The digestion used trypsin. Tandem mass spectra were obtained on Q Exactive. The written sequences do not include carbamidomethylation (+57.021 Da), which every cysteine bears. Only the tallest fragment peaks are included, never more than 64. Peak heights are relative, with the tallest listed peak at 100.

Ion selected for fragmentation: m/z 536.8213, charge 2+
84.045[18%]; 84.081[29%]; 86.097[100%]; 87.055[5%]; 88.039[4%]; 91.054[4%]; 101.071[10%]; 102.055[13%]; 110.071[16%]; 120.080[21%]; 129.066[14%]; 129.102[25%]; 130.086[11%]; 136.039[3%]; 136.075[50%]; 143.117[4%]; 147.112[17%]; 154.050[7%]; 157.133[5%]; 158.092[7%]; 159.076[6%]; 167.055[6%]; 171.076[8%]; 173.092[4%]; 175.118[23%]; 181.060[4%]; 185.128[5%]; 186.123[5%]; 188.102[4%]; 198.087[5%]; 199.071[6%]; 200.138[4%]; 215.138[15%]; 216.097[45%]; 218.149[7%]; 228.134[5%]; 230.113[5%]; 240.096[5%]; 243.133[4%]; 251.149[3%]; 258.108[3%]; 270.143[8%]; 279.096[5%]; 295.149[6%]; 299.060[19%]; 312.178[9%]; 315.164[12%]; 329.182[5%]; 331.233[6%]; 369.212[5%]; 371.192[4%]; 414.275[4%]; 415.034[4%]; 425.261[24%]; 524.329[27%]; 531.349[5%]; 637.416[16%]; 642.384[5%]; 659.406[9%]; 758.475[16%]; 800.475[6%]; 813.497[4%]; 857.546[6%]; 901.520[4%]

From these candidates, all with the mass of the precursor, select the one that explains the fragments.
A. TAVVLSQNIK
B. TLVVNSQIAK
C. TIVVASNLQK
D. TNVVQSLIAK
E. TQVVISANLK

Pick D, TNVVQSLIAK.

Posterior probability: 0.99
Annotated peaks: 147.11 is y1; 218.15 is y2; 331.23 is y3; 531.35 is y5; 659.41 is y6; 758.48 is y7; 857.55 is y8; 216.10 is b2; 315.16 is b3; 129.10 is y1-H2O; 130.09 is y1-NH3; 200.14 is y2-H2O; 642.38 is y6-NH3; 198.09 is b2-H2O; 199.07 is b2-NH3; 188.10 is a2; 329.18 is internal-QSL; 84.05 is immonium Q-NH3; 84.08 is immonium K-NH3; 86.10 is immonium L/I; 87.06 is immonium N; 101.07 is immonium Q